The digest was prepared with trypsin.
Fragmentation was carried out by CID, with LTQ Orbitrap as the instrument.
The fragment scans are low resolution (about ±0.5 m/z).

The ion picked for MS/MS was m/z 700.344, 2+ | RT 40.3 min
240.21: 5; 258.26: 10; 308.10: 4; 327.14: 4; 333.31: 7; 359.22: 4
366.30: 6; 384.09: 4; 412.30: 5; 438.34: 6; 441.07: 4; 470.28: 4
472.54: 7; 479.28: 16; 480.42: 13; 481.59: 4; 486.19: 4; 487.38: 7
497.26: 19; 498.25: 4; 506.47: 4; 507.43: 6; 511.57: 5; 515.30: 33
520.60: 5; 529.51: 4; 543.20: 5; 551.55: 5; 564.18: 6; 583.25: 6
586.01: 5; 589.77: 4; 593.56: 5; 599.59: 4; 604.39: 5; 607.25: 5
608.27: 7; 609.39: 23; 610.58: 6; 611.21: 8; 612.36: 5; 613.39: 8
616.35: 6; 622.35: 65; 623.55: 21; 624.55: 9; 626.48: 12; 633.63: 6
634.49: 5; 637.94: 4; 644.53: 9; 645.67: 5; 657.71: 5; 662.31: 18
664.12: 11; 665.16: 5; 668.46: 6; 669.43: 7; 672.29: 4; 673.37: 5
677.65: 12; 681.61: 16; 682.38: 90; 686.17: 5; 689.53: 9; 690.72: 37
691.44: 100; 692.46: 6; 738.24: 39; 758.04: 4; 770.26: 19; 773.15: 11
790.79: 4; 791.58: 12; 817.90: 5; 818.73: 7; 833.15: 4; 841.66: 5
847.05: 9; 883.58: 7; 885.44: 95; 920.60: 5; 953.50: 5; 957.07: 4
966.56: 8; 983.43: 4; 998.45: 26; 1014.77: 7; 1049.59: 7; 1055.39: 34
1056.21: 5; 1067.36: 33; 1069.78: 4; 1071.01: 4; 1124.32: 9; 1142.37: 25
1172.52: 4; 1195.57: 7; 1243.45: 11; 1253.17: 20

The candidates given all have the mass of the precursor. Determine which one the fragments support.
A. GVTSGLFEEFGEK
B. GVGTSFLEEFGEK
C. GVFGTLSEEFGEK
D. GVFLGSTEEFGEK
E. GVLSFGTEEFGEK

A

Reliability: near certain, 99%
Peak identities: {"b3-H2O": 240.21, "b3": 258.26, "b4-H2O": 327.14, "y3": 333.31, "b5-H2O": 384.09, "b6-H2O": 497.26, "b6-H2O M+1": 498.25, "b6": 515.30, "y5": 609.39, "y5 M+1": 610.58, "y11-H2O 2+": 613.39, "y11 2+": 622.35, "b7": 662.31, "p-H2O 2+": 691.44, "y6": 738.24, "b8": 791.58, "y7": 885.44, "y8": 998.45, "b10-H2O": 1049.59, "y9": 1055.39, "y9 M+1": 1056.21, "b10": 1067.36, "b11": 1124.32, "y10": 1142.37, "y11": 1243.45}